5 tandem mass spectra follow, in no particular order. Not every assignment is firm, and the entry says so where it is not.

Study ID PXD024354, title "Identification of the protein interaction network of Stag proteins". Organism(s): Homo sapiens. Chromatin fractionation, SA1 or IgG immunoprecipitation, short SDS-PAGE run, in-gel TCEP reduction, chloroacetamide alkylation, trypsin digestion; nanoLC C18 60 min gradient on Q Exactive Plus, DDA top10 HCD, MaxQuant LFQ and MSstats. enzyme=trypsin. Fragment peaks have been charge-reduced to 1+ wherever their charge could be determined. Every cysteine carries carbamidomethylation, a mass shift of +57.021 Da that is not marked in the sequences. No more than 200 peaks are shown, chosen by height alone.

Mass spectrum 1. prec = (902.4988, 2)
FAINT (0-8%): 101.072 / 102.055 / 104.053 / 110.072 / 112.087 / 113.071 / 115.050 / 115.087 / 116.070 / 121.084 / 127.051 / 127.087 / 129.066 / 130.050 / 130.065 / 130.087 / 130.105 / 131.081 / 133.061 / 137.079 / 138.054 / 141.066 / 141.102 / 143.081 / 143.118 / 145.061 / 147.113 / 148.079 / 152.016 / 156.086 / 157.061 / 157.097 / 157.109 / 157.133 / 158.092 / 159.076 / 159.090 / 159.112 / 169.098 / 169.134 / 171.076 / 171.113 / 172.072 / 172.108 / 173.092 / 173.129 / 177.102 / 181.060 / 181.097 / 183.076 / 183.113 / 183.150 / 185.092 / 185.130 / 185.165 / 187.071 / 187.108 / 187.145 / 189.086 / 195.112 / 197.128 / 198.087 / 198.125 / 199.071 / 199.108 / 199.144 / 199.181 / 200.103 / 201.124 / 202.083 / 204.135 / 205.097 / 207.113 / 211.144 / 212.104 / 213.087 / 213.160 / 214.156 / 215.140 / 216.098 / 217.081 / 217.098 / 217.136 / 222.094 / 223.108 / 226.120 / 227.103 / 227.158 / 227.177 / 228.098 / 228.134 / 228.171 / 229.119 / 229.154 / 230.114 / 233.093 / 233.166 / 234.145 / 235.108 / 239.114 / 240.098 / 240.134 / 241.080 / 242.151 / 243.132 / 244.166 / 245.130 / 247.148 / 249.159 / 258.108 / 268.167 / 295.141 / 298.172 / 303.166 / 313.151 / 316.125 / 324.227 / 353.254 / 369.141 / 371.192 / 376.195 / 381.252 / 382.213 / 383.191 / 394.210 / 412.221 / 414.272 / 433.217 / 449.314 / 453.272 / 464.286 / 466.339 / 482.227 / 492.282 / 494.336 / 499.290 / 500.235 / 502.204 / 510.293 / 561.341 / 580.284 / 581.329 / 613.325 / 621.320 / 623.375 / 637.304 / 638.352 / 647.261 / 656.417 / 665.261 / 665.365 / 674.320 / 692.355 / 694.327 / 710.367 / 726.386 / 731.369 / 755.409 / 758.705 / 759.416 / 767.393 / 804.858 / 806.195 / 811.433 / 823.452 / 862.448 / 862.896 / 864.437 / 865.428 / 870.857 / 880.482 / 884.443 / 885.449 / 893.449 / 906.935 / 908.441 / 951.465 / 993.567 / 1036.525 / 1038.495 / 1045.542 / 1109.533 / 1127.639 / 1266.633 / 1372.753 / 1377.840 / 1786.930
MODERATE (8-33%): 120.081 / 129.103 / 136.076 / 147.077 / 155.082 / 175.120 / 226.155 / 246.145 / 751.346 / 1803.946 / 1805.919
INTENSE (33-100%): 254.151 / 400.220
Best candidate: LGPLLEQEIPQSVPGVQ (near certain, 99%)
Chemical formula: C81H134N20O26; Share of listed intensity explained: 39%; Protein match: PH-interacting protein (PHIP, Q8WWQ0); Position in protein: 82-98; Organism: Homo sapiens; Measured neutral mass: 1802.983 Da; Termini: one end was not made by the enzyme
Marked peaks: 147.077 = y1 +Q, 246.145 = y2 +V, 303.166 = y3 +G, 400.220 = y4 +P, 499.290 = y5 +V, 811.433 = y8 +PQS, 171.113 = b2 +LG, 268.167 = b3 +P, 381.252 = b4 +L, 494.336 = b5 +L, 623.375 = b6 +E, 880.482 = b8 +QE, 993.567 = b9 +I, 129.066 = y1-H2O, 130.050 = y1-NH3, 228.134 = y2-H2O, 229.119 = y2-NH3, 383.191 = y4-NH3, 1036.525 = y10-NH3, 143.118 = a2, 353.254 = a4, 466.339 = a5, 254.151 = internal VPG, 295.141 = internal PQS-H2O, 313.151 = internal PQS, 324.227 = internal PLL, 371.192 = internal LEQ, 412.221 = internal PQSV, 453.272 = internal PLLE, 500.235 = internal LEQE, 581.329 = internal PLLEQ, 101.072 = Q immonium, 102.055 = E immonium, 148.079 = y1 isotope, 247.148 = y2 isotope

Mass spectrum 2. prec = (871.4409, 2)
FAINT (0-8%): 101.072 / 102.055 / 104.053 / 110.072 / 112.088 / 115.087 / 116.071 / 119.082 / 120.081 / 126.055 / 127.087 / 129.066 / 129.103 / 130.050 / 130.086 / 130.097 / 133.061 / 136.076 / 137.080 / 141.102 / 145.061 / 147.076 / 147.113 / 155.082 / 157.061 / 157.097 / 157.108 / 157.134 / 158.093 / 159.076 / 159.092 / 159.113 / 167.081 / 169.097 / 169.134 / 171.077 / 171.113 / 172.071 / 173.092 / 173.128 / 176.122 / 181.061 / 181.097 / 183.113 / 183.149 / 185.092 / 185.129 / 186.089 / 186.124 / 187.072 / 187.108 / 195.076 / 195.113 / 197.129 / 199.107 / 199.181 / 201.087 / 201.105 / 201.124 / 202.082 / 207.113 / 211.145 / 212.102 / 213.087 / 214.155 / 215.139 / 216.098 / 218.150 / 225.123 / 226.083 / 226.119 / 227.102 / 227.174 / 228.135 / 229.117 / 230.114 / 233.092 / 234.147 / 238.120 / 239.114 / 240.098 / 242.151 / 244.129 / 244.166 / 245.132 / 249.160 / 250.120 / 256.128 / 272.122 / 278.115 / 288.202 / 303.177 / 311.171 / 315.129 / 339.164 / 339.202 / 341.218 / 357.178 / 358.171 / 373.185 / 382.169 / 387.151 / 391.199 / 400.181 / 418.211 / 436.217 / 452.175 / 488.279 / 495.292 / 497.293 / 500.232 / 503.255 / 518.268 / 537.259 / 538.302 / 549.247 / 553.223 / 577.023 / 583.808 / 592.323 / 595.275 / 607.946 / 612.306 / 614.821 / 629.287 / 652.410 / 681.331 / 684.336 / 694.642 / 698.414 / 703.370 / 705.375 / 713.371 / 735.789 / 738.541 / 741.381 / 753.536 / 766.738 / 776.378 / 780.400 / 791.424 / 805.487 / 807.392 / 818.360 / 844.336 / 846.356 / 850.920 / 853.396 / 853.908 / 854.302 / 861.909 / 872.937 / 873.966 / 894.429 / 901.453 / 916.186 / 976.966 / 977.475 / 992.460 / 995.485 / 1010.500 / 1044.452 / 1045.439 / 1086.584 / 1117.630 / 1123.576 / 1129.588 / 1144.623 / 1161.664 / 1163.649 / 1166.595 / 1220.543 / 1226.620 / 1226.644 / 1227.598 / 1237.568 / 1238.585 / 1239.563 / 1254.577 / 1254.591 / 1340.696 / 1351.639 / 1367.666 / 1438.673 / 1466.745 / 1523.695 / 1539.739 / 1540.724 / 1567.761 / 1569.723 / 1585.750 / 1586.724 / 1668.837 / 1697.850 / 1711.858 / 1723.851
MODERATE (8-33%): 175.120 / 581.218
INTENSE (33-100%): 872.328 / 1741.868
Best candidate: SSTGPEPPAPTPLLAER plus a sodium ion in place of a proton (+21.982 Da), site not determined (toss-up, 40%)
Measured neutral mass: 1740.867 Da
Marked peaks: 175.120 = y1 +R, 488.279 = y4 +LAE, 698.414 = y6 +PL, 1161.664 = y11, 705.375 = y13 2+ +PE(na), 1466.745 = y14 +G, 581.218 = b6, 846.356 = b9 +PPA, 1044.452 = b11 +PT, 1254.591 = b13 +PL, 1367.666 = b14 +L, 1567.761 = b16 +AE, 157.108 = y1-H2O, 158.093 = y1-NH3, 358.171 = y3-NH3, 1144.623 = y11-NH3, 157.061 = b2-H2O, 315.129 = b4-H2O, 147.076 = a2, 553.223 = a6, 818.360 = a9, 1741.868 = prec, 102.055 = E immonium, 112.088 = R-NH3 immonium, 176.122 = y1 isotope

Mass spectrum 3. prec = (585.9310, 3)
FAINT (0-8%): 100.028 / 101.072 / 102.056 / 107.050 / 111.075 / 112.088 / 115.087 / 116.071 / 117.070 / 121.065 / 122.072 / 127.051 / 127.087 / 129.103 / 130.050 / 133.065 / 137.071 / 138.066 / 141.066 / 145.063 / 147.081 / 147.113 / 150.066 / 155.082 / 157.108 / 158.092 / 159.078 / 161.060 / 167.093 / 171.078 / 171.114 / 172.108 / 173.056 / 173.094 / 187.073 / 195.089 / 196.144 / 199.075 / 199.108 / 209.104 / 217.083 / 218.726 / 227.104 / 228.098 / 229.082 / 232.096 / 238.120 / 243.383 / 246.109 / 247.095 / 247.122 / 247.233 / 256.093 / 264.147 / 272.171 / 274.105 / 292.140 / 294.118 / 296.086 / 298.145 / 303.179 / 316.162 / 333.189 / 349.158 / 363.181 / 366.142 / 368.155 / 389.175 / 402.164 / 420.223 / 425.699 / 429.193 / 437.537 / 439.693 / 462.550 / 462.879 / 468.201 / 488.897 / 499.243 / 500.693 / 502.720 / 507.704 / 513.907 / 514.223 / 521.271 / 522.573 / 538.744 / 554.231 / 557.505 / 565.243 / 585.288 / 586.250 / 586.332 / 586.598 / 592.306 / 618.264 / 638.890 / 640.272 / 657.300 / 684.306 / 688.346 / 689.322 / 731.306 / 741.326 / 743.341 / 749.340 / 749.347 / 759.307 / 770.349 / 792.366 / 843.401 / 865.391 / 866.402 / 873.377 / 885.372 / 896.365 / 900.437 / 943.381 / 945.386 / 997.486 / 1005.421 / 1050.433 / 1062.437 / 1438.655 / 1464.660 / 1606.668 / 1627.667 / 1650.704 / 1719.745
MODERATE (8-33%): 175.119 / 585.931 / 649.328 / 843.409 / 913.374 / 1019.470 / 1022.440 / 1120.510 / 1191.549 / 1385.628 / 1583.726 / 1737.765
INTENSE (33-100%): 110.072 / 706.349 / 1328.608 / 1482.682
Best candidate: no confident match
Measured neutral mass: 1754.771 Da

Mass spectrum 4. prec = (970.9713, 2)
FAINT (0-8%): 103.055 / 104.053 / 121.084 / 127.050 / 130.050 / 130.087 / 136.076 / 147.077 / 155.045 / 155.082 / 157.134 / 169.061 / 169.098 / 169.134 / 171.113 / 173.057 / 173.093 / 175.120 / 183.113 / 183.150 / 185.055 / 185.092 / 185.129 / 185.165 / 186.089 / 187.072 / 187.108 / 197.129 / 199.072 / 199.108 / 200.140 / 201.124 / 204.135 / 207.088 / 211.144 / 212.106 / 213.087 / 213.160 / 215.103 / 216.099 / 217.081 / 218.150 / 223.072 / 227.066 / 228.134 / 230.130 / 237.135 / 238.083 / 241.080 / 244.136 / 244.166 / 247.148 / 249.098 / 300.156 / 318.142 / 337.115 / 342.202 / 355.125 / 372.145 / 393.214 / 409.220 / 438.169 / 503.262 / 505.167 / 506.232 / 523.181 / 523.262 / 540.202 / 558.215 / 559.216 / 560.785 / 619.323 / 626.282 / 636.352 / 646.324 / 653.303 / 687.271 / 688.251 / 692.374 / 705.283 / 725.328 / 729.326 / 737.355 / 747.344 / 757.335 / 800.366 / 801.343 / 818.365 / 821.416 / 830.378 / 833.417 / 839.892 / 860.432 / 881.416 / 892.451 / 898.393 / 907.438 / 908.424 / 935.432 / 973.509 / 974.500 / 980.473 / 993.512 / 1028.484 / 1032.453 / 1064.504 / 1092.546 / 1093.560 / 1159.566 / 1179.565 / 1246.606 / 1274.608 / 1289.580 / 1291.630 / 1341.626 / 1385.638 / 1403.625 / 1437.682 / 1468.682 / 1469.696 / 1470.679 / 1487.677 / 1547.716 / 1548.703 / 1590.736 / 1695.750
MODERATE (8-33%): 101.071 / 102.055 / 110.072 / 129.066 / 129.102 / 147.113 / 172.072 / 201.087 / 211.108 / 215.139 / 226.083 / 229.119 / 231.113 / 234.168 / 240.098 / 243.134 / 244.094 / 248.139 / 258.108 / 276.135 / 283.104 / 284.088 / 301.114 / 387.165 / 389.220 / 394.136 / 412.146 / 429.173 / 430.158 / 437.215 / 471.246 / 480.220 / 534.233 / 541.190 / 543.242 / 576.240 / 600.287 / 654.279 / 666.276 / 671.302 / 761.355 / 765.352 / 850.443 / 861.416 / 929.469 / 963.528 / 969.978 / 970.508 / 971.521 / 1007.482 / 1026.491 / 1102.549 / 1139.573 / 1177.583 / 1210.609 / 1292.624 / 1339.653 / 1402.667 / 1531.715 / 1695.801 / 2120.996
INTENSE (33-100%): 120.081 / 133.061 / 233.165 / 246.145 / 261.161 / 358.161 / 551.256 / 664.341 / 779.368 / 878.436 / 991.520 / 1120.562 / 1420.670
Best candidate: unassigned
Measured neutral mass: 1939.928 Da

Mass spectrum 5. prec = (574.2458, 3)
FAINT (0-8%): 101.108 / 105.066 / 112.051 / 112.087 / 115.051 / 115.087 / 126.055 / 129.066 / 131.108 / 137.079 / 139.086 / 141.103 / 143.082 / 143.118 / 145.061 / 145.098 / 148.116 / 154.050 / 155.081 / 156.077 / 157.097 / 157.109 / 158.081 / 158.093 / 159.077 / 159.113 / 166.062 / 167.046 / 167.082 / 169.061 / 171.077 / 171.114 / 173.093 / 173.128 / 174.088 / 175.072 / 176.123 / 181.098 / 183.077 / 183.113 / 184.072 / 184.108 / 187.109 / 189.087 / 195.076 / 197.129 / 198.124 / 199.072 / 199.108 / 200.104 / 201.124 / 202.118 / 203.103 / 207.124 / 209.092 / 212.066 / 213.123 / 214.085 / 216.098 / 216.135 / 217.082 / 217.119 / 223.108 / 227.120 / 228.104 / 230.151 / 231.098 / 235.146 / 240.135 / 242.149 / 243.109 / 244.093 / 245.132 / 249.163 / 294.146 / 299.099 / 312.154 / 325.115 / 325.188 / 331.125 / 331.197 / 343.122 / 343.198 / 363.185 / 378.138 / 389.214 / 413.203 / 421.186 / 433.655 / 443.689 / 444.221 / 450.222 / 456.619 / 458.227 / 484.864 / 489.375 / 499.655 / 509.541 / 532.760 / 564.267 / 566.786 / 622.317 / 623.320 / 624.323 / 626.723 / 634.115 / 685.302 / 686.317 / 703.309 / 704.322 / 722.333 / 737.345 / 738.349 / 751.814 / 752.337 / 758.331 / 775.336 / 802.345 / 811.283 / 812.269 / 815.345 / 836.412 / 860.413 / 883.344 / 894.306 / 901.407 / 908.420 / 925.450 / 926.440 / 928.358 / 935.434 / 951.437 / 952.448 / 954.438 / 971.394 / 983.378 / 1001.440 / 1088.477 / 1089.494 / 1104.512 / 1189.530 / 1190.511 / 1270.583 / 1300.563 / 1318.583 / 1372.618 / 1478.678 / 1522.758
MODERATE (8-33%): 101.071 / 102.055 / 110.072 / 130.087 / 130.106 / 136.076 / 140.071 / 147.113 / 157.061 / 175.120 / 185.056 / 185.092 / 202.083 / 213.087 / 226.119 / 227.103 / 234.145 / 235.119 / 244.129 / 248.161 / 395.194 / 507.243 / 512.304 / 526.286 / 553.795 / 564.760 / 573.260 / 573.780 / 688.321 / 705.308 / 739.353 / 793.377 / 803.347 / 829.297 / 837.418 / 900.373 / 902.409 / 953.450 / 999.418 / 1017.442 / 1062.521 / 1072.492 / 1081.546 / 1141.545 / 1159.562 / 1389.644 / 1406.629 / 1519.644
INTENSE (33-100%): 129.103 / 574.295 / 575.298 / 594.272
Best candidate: SNNSETSSVAQSGSESK with a sodium ion in place of a proton (+21.982 Da) (unlocalised) (very likely, 90%)
Measured neutral mass: 1719.716 Da
Marked peaks: 147.113 = y1 +K, 234.145 = y2 +S, 363.185 = y3 +E, 450.222 = y4 +S, 507.243 = y5 +G, 594.272 = y6 +S, 722.333 = y7 +Q, 793.377 = y8 +A, 1318.583 = y13, 703.309 = y14 2+ +S, 1519.644 = y15 +N, 202.083 = b2 +SN, 829.297 = b8, 928.358 = b9 +V, 129.103 = y1-H2O, 130.087 = y1-NH3, 216.135 = y2-H2O, 217.119 = y2-NH3, 173.093 = y3-H2O 2+, 704.322 = y7-H2O, 705.308 = y7-NH3, 1300.563 = y13-H2O, 751.814 = y15-NH3 2+, 184.072 = b2-H2O, 185.056 = b2-NH3, 299.099 = b3-NH3, 811.283 = b8-H2O, 812.269 = b8-NH3, 174.088 = a2, 900.373 = a9, 101.071 = Q immonium, 101.108 = K immonium, 102.055 = E immonium, 130.106 = y1-H2O isotope, 131.108 = y1-H2O 2nd isotope, 148.116 = y1 isotope, 235.146 = y2 isotope